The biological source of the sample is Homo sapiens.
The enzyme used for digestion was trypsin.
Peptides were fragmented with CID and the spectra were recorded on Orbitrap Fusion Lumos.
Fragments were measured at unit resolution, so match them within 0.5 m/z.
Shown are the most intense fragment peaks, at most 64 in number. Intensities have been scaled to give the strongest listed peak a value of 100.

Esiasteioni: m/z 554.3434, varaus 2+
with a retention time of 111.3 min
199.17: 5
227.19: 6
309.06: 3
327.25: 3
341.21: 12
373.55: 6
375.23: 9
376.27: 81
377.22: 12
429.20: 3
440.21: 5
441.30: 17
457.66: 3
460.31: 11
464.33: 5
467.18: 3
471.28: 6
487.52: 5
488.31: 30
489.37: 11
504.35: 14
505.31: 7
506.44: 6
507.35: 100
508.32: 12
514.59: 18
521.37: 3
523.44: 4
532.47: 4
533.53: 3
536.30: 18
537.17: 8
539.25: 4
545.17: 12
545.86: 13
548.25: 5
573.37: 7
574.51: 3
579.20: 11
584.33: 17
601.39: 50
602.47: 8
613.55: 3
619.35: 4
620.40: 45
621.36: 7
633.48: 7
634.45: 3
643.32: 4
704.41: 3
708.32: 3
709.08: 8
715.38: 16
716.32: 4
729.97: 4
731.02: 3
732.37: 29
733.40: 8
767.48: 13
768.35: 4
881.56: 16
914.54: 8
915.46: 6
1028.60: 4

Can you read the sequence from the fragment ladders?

Neutral mass 1106.672 Da (precursor m/z 554.3434, 2+).

y series (read from the C-terminus; start 19.018, water plus a proton):
y1 376.27: +357.25 = K(+229.16)
y2 507.35: +131.08 = M
y3 620.40: +113.05 = L/I
y4 767.48: +147.08 = F
y5 881.56: +114.08 = N
The whole peptide (MH+) lies 226.12 above the last y ion, matching possibly E + P, or L/I + L/I

Beginning at a proton (1.007), read the b ions from the N-terminus:
b2 227.19: +226.18 = possibly E + P, or L/I + L/I
b3 341.21: +114.02 = N
b4 488.31: +147.10 = F
b5 601.39: +113.08 = L/I
b6 732.37: +130.98 = M
The whole peptide (MH+ - H2O) lies 357.30 above the last b ion, matching K(+229.16)

Partial sequence: (226.18 Da)NFLMK(tmt). Each L may be isoleucine.

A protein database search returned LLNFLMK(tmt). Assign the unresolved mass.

226.18 Da is LL, whose residues add up to 226.168.
Its calculated mass is 1106.672 Da, and the precursor gives 1106.672.

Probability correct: 98%
Annotated peaks:
199.17 → a2
227.19 → b2
341.21 → b3
376.27 → y1
377.22 → y1 13C
441.30 → y5^2
460.31 → a4
471.28 → b4-NH3
488.31 → b4
489.37 → b4 13C
507.35 → y2
508.32 → y2 13C
545.17 → prec-H2O^2
573.37 → a5
584.33 → b5-NH3
601.39 → b5
602.47 → b5 13C
620.40 → y3
621.36 → y3 13C
704.41 → a6
715.38 → b6-NH3
716.32 → b6-NH3 13C
732.37 → b6
733.40 → b6 13C
767.48 → y4
768.35 → y4 13C
881.56 → y5